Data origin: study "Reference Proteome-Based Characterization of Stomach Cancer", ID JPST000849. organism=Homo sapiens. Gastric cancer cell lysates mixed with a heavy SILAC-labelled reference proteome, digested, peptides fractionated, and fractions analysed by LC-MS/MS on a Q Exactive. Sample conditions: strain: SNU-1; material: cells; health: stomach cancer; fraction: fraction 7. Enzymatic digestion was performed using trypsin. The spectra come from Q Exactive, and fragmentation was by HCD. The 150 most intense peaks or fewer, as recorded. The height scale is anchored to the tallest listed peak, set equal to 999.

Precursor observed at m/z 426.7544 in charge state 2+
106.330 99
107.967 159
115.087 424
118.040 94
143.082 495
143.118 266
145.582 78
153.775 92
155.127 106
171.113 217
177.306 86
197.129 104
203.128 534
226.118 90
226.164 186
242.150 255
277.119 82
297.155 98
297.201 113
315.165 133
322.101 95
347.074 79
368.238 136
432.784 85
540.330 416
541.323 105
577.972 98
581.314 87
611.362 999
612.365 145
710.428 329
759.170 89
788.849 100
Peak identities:
mz,ion
155.127,y1
226.164,y2
297.201,y3
368.238,y4
611.362,y7
710.428,y8
143.082,b2
242.150,b3
115.087,a2
143.118,int. AV-28
171.113,int. AV
315.165,int. AATA
612.365,y7 M+1
What it could be:
#1 AAVAATAAAK(+8) (prob. 99%)
Modifications: a heavy SILAC label on K10
Elemental formula: C30[13C]6H65N9[15N]2O12
Intensity explained: 59%
Cleavages seen: 6 of 9